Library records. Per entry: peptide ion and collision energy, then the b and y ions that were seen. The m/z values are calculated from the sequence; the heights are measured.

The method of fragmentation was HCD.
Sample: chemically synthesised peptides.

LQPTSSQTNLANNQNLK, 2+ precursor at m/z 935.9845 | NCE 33
147.113	120	y1
242.150	440	b2
260.197	80	y2
374.240	150	y3
502.298	50	y4
616.341	120	y5
730.384	260	y6
742.373	60	b7
766.887	20	y14^2
801.421	410	y7
815.413	999	y15^2
914.505	120	y8
1028.548	170	y9
1070.548	20	b10
1129.596	230	y10
1257.655	80	y11
1344.687	130	y12
1431.719	140	y13
1532.766	50	y14
1629.819	270	y15

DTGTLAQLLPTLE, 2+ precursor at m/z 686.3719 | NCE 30
148.060	250	y1
217.082	70	b2
261.145	310	y2
274.103	20	b3
362.192	50	y3
375.151	100	b4
459.245	999	y4
488.235	60	b5
559.272	90	b6
572.329	200	y5
687.331	100	b7
800.415	270	b8
813.472	20	y7
913.499	240	b9
1111.599	40	b11

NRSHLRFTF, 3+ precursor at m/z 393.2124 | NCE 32
166.086	859	y1
248.125	270	b4^2
267.134	140	y2
271.151	230	b2
304.667	50	b5^2
358.183	300	b3
382.717	999	b6^2
410.727	50	y6^2
454.243	20	y7^2
456.252	190	b7^2
495.242	819	b4
506.775	300	b8^2
532.293	50	y8^2
570.303	569	y4
608.326	140	b5
683.388	859	y5
820.446	40	y6

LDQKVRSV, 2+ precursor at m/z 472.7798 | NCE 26
205.118	33	y2
229.118	187	b2
357.177	132	b3
358.724	999	y6^2
361.219	274	y3
370.724	121	b6^2
414.240	99	b7^2
416.238	834	y7^2
460.288	626	y4
485.272	33	b4
584.340	99	b5
588.383	505	y5
716.441	373	y6
831.468	252	y7